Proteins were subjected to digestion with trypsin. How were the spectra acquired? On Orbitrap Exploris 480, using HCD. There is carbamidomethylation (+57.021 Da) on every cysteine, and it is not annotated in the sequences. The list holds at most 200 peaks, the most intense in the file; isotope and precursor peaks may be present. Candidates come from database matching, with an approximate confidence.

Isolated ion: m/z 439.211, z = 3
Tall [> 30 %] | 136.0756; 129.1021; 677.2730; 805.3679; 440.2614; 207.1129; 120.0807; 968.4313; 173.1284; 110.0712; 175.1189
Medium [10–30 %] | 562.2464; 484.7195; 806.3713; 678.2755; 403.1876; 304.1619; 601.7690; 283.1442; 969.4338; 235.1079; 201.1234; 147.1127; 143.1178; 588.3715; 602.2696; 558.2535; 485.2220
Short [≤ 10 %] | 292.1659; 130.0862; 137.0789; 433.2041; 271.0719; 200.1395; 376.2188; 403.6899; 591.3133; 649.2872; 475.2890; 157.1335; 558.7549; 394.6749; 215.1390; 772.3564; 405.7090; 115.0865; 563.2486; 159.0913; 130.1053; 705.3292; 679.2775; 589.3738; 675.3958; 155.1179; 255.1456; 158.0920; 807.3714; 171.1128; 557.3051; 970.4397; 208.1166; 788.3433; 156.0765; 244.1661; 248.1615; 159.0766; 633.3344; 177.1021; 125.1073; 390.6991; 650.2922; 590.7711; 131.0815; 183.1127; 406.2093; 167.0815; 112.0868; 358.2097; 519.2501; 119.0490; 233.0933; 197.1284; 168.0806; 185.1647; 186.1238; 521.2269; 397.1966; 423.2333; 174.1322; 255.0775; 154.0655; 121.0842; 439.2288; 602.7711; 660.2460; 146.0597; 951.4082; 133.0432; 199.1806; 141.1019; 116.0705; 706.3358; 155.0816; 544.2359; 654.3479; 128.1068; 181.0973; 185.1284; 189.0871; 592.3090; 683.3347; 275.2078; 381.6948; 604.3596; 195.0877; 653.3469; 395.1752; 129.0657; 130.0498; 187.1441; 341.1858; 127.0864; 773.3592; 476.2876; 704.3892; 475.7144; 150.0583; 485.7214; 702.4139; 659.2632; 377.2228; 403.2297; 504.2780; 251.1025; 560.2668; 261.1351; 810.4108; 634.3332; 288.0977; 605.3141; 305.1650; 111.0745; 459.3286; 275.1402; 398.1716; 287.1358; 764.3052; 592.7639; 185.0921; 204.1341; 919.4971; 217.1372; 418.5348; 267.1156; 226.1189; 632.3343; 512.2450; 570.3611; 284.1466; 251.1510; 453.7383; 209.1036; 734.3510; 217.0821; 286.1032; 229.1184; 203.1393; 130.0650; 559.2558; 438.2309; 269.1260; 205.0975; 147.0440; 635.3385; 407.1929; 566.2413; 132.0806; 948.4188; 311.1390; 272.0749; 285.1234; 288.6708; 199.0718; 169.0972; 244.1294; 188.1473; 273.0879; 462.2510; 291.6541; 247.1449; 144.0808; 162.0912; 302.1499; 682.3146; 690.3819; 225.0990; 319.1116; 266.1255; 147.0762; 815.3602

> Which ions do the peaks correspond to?
Imm-R-NH3 112.0868
Imm-F 120.0807
Imm-F M+1 121.0842
Imm-Y 136.0756
Imm-Y M+1 137.0789
y1-NH3 158.0920
a2 173.1284
a2 M+1 174.1322
y1 175.1189
b2-H2O 183.1127
b2 201.1234
internal-SF-CO 207.1129
internal-SF-CO M+1 208.1166
internal-SF 235.1079
internal-KD 244.1294
internal-FY-CO 283.1442
internal-FY-CO M+1 284.1466
y2-NH3 287.1358
internal-YK 292.1659
y2 304.1619
y2 M+1 305.1650
internal-FY 311.1390
y6-NH3²⁺ 394.6749
y6-NH3²⁺ M+1 395.1752
internal-SFY 398.1716
y6²⁺ 403.1876
y6²⁺ M+1 403.6899
internal-YKD 407.1929
y3 433.2041
y7-H2O²⁺ 475.7144
y7²⁺ 484.7195
y7²⁺ M+1 485.2220
y7²⁺ M+2 485.7214
y4-H2O 544.2359
y8²⁺ 558.2535
y8²⁺ M+1 558.7549
y8²⁺ M+2 559.2558
y4 562.2464
y4 M+1 563.2486
y9-H2O²⁺ 592.7639
y9²⁺ 601.7690
y9²⁺ M+1 602.2696
y9²⁺ M+2 602.7711
y5-H2O 659.2632
y5-NH3 660.2460
y5 677.2730
y5 M+1 678.2755
y5 M+2 679.2775
y6-NH3 788.3433
y6 805.3679
y6 M+1 806.3713
y6 M+2 807.3714
y7-NH3 951.4082
y7 968.4313
y7 M+1 969.4338
y7 M+2 970.4397

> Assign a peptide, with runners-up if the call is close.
{"LSFYKDEEER": "very strong, 99%"}